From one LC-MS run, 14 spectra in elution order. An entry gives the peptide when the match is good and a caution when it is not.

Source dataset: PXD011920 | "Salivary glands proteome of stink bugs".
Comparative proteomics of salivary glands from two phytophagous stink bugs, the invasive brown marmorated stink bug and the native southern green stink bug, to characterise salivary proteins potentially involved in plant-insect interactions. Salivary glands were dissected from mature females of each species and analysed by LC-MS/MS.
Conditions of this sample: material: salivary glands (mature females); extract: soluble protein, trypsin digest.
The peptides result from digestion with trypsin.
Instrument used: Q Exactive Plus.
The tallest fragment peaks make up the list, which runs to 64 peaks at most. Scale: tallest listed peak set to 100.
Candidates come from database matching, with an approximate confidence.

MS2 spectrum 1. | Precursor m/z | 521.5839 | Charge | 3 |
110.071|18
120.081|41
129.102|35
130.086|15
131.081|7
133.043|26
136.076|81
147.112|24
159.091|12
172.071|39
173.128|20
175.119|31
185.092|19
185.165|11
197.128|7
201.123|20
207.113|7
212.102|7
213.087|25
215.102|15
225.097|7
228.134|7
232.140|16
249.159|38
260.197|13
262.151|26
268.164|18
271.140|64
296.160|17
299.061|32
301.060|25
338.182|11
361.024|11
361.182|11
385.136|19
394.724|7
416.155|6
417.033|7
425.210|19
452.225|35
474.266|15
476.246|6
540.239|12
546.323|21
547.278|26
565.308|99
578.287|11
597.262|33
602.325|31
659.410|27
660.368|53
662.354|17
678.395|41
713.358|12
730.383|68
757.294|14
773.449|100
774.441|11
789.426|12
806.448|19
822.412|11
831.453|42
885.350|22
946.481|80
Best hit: HSSLN(deam)GC(cam)QIINYR
Reliability: 98%
PTMs: deamidation on N5 and carbamidomethylation on C7
Precursor error: -0.5 ppm
Matched intensity: 29%
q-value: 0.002
Fragment matches: 110.071 (immonium H) | 133.043 (immonium C(cam)) | 136.076 (immonium Y) | 175.119 (y1) | 225.097 (b2) | 338.182 (y2) | 425.210 (b4) | 452.225 (y3) | 540.239 (b5) | 565.308 (y4) | 597.262 (b6) | 678.395 (y5) | 757.294 (b7) | 789.426 (y6-NH3) | 806.448 (y6) | 885.350 (b8)

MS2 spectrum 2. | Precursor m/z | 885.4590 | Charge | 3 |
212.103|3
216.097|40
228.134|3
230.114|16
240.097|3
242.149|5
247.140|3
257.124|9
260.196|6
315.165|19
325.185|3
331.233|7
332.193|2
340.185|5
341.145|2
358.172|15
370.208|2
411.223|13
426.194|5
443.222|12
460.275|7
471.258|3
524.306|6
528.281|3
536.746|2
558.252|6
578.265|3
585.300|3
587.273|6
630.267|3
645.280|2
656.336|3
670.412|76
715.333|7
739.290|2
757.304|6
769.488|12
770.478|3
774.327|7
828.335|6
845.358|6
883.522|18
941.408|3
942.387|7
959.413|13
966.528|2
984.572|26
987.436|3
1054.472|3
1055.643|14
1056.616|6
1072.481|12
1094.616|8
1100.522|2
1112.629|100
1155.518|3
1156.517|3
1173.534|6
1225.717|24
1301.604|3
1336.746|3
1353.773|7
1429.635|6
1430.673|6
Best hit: unassigned

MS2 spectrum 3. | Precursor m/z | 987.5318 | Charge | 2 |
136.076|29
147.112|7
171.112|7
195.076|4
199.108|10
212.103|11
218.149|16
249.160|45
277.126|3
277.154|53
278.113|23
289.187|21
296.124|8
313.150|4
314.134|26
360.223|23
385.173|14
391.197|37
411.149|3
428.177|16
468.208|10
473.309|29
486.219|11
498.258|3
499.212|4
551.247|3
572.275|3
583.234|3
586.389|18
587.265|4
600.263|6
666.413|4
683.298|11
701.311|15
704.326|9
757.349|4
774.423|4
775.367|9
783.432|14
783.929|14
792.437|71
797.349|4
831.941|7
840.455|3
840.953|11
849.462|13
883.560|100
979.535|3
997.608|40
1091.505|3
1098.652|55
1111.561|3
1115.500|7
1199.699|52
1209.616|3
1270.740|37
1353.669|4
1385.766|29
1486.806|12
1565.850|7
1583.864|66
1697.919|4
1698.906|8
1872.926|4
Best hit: no confident match

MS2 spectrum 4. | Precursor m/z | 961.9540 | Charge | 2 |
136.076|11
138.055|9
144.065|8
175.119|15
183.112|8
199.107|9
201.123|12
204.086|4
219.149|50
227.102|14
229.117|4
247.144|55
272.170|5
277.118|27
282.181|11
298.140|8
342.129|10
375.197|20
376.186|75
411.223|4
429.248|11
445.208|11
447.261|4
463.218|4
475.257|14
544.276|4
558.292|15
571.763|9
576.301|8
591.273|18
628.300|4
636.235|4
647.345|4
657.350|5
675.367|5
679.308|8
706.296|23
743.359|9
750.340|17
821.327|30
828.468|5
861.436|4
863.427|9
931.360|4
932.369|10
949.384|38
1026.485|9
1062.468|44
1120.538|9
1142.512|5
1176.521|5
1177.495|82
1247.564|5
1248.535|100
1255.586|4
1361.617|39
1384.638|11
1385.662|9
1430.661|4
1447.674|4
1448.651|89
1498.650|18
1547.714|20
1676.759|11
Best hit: VFEVSLADLQN(deam)DTDAER
Reliability: 99%
PTMs: deamidation on N11
Precursor error: +1.5 ppm
Matched intensity: 72%
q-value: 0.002
Fragment matches: 175.119 (y1) | 183.112 (int(SL-H2O)) | 201.123 (int(SL)) | 219.149 (a2) | 229.117 (int(EV)) | 247.144 (b2) | 277.118 (int(FE)) | 375.197 (y3) | 376.186 (b3) | 447.261 (a4) | 463.218 (int(FEVS)) | 475.257 (b4) | 544.276 (b5-H2O) | 591.273 (y5) | 675.367 (b6) | 706.296 (y6) | 821.327 (y7) | 861.436 (b8) | 949.384 (y8) | 1062.468 (y9) | 1177.495 (y10) | 1248.535 (y11) | 1361.617 (y12) | 1448.651 (y13) | 1547.714 (y14) | 1676.759 (y15)

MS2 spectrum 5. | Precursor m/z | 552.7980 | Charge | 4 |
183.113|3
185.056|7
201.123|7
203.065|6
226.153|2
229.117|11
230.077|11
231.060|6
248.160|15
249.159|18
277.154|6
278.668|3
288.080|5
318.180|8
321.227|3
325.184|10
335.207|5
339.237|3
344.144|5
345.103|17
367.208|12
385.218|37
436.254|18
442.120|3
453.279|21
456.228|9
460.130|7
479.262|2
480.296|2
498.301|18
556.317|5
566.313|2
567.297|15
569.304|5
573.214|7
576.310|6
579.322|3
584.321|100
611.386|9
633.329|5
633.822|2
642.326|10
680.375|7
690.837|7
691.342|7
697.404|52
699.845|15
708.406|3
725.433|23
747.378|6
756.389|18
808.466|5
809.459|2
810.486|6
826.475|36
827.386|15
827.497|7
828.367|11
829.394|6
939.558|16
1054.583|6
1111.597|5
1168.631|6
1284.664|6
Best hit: no reliable match

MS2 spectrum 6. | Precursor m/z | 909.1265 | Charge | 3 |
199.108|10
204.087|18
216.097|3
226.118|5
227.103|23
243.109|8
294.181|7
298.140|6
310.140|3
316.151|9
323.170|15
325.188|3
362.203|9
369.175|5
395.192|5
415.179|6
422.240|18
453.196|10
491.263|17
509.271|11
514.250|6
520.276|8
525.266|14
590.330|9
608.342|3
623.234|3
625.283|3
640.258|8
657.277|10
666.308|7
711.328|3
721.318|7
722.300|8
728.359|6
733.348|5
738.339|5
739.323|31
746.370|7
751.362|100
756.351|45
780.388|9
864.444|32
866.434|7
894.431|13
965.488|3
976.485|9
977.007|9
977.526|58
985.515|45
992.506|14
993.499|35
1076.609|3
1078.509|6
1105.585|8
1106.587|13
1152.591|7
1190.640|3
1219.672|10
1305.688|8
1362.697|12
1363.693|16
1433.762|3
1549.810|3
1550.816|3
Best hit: NQN(deam)GELVPPQVSVGDNVLLPEYGGTK
Reliability: 98%
PTMs: deamidation on N3
Precursor error: -1.1 ppm
Matched intensity: 65%
Fragment matches: 199.108 (int(PE-CO)) | 216.097 (int(GGT)) | 226.118 (int(PQ)) | 227.103 (int(PE)) | 243.109 (b2) | 294.181 (int(VPP)) | 323.170 (int(PPQ)) | 325.188 (int(PQV)) | 362.203 (y4) | 415.179 (int(N(deam)GEL)) | 422.240 (int(VPPQ)) | 509.271 (int(PPQVS)) | 525.266 (y5) | 608.342 (int(PPQVSV)) | 640.258 (b6-NH3) | 657.277 (b6) | 728.359 (a7) | 733.348 (y7-H2O) | 738.339 (b7-H2O) | 739.323 (b7-NH3) | 751.362 (y7) | 756.351 (b7) | 864.444 (y8) | 977.007 (y19-NH3++) | 977.526 (y9) | 985.515 (y19++) | 1076.609 (y10) | 1078.509 (b10) | 1190.640 (y11) | 1362.697 (y13) | 1363.693 (b13)

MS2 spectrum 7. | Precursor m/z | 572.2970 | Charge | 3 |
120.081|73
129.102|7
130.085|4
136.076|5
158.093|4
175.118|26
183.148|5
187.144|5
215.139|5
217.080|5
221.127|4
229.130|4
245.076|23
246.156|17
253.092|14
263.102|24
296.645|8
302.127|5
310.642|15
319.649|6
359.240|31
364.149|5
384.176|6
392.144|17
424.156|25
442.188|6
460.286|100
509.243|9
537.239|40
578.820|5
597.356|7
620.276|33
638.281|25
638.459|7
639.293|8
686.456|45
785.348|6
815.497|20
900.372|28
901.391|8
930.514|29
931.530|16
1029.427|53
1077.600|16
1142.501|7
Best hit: HN(deam)GNLTFDEILTIAR
Reliability: 95%
PTMs: deamidation on N2
Precursor error: +0.3 ppm
Matched intensity: 89%
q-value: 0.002
Fragment matches: 120.081 (immonium F) | 158.093 (y1-NH3) | 175.118 (y1) | 187.144 (int(LT-CO)) | 215.139 (int(LT)) | 217.080 (int(DE-CO)) | 229.130 (y2-NH3) | 245.076 (int(DE)) | 246.156 (y2) | 253.092 (b2) | 263.102 (int(FD)) | 310.642 (b6-H2O++) | 319.649 (b6++) | 359.240 (y3) | 364.149 (int(TFD)) | 384.176 (b7-H2O++) | 392.144 (int(FDE)) | 424.156 (b4) | 442.188 (b8-NH3++) | 460.286 (y4) | 509.243 (a5) | 537.239 (b5) | 620.276 (b6-H2O) | 638.281 (b6) | 686.456 (y6) | 785.348 (b7) | 815.497 (y7) | 900.372 (b8) | 930.514 (y8) | 1029.427 (b9) | 1077.600 (y9) | 1142.501 (b10)

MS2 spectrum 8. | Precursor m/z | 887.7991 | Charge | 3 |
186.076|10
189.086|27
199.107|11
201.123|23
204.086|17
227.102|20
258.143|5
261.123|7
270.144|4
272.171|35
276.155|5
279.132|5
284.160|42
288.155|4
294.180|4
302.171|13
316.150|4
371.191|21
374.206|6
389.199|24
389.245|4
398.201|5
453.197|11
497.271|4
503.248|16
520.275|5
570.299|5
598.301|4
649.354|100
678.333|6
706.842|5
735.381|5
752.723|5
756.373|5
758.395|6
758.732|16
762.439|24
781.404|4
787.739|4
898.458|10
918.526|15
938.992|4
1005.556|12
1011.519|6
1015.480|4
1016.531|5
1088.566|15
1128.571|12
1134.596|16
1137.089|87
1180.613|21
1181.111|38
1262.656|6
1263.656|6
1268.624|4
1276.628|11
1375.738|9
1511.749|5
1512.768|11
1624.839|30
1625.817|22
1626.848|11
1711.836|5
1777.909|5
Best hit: not identified

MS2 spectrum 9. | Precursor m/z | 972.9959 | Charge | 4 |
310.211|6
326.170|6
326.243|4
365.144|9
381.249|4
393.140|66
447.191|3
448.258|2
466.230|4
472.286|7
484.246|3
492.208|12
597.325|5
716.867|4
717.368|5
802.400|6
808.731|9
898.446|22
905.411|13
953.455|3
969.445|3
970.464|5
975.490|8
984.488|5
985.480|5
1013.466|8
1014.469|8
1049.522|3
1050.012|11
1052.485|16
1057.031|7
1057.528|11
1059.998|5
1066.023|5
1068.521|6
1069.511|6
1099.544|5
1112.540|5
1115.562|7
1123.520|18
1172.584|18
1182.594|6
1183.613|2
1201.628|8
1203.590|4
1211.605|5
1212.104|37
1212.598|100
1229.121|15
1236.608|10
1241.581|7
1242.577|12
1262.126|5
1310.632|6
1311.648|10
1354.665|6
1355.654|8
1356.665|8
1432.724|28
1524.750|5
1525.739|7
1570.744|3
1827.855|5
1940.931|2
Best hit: LLVVTDPHNDHQPITEASYVNIPVIAFCNTDSPLR
Reliability: 90%
PTMs: none
Precursor error: +0.7 ppm
Matched intensity: 52%
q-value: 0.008
Fragment matches: 310.211 (int(IPV)) | 326.243 (b3) | 381.249 (int(PVIA)) | 472.286 (y4) | 716.867 (y13++) | 717.368 (y13++ 13C) | 802.400 (y7) | 905.411 (y8) | 975.490 (b18-H2O++) | 984.488 (b18++) | 1052.485 (y9) | 1057.031 (b19-H2O++) | 1057.528 (b19-NH3++) | 1066.023 (b19++) | 1115.562 (b20++) | 1123.520 (y10) | 1172.584 (b21++) | 1203.590 (y22-NH3++) | 1212.104 (y22++) | 1212.598 (y22++ 13C) | 1229.121 (b22++) | 1236.608 (y11) | 1432.724 (y13)

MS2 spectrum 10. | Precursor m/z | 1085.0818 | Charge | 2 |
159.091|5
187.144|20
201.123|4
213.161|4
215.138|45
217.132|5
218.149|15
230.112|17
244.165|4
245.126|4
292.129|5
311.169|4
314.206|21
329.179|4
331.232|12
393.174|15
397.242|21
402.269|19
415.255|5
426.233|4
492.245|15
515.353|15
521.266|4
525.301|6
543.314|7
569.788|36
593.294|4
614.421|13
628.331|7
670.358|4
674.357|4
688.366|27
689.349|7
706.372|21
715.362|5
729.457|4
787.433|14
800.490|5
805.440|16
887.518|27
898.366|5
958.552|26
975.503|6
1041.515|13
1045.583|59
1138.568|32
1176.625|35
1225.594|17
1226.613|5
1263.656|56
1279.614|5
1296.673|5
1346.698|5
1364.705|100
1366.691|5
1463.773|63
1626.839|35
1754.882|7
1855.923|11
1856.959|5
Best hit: VLVTQ(deam)YVTSMSASADVLALAK selected as M+1
Reliability: 75%
Runners-up: VLVTQYVTSMSASADVLALAK selected as M+2 (10%)
A deamidated peptide is hard to tell from a heavier isotope of the unmodified one.
Fragment matches, assuming the first: 201.123 (y2-NH3) | 213.161 (b2) | 218.149 (y2) | 230.112 (int(ASA)) | 314.206 (y3-NH3) | 331.232 (y3) | 402.269 (y4) | 515.353 (y5) | 614.421 (y6) | 800.490 (y8) | 887.518 (y9) | 958.552 (y10) | 975.503 (b9-NH3) | 1045.583 (y11) | 1176.625 (y12) | 1263.656 (y13) | 1346.698 (y14-H2O) | 1364.705 (y14) | 1463.773 (y15) | 1626.839 (y16)

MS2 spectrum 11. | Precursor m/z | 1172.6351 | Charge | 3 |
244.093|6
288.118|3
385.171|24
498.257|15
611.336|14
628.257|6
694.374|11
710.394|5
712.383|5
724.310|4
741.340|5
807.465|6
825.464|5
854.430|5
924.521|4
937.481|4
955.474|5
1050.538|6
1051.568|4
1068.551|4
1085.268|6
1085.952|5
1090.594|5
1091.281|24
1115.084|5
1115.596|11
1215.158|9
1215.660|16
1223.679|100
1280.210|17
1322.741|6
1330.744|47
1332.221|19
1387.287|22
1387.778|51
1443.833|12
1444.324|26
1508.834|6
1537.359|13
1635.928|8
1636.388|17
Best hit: NEPTGELLTLPAVFNAPIRPDVVNFVHQNIAK selected as M+2
Reliability: 60%
Runners-up: other (40%)
Fragment matches: 244.093 (b2) | 288.118 (int(TGE)) | 385.171 (int(EPTG)) | 498.257 (int(PTGEL)) | 611.336 (int(PTGELL)) | 628.257 (b6) | 710.394 (y6) | 724.310 (b7-NH3) | 741.340 (b7) | 854.430 (b8) | 937.481 (b9-H2O) | 955.474 (b9) | 1050.538 (b10-H2O) | 1068.551 (b10) | 1115.084 (b21-NH3++) | 1215.158 (y22-NH3++) | 1215.660 (y22-NH3++ 13C) | 1223.679 (y22++) | 1280.210 (y23++) | 1330.744 (y24++) | 1387.287 (y25++) | 1387.778 (y25++ 13C) | 1443.833 (y26++) | 1444.324 (y26++ 13C) | 1635.928 (y30++)

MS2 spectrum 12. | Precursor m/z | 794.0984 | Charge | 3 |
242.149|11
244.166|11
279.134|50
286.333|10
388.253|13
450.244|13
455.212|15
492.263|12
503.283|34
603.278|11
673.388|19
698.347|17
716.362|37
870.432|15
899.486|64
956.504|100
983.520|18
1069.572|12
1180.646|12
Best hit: QITEMLPGILSQLGPEGLN(deam)QLK
Reliability: 95%
PTMs: deamidation on N19
Precursor error: +0.6 ppm
Matched intensity: 80%
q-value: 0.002
Fragment matches: 242.149 (b2) | 388.253 (y3) | 450.244 (y8++) | 455.212 (b4-NH3) | 503.283 (y4) | 603.278 (b5) | 673.388 (y6) | 698.347 (b6-H2O) | 716.362 (b6) | 870.432 (b8) | 899.486 (y8) | 956.504 (y9) | 983.520 (b9) | 1069.572 (y10)

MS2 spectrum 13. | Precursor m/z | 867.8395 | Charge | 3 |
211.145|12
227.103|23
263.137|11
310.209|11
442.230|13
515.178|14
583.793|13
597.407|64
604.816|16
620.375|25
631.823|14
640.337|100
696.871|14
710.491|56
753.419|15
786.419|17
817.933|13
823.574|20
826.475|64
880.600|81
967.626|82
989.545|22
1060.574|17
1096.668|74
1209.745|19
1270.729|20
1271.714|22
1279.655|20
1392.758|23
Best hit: no reliable match

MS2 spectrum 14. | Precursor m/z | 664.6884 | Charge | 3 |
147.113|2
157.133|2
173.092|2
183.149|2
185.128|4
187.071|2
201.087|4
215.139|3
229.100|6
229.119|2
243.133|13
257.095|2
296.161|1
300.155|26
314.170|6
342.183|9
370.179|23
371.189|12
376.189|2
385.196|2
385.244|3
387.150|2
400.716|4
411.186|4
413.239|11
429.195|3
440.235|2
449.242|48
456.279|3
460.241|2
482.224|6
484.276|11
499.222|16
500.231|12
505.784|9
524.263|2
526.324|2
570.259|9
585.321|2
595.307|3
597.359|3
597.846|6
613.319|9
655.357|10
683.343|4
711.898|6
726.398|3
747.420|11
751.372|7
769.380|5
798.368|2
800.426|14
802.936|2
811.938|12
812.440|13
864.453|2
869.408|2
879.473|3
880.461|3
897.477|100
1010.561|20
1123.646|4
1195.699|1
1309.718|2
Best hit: C(pyrocam)LIEALDAILPPSRPTDK
Reliability: 75%
Runners-up: other (25%)
Fragment matches: 147.113 (y1) | 157.133 (int(AL-CO)) | 173.092 (y3-H2O++) | 185.128 (int(AL)) | 187.071 (int(DA)) | 201.087 (int(EA)) | 215.139 (int(IE-CO)) | 229.100 (a2) | 229.119 (int(LD)) | 243.133 (int(IE)) | 257.095 (b2) | 296.161 (int(IEA-H2O)) | 300.155 (int(ALD)) | 314.170 (int(IEA)) | 342.183 (a3) | 370.179 (b3) | 371.189 (int(ALDA)) | 400.716 (y7++) | 413.239 (int(LDAI)) | 429.195 (int(EALD)) | 440.235 (y8-H2O++) | 449.242 (y8++) | 460.241 (y4) | 499.222 (b4) | 505.784 (y9++) | 570.259 (b5) | 597.846 (y11++) | 655.357 (y12++) | 683.343 (b6) | 711.898 (y13++) | 747.420 (y14++) | 798.368 (b7) | 800.426 (y7) | 802.936 (y15-H2O++) | 811.938 (y15++) | 812.440 (y15++ 13C) | 869.408 (b8) | 879.473 (y8-H2O) | 897.477 (y8) | 1010.561 (y9) | 1123.646 (y10) | 1309.718 (y12)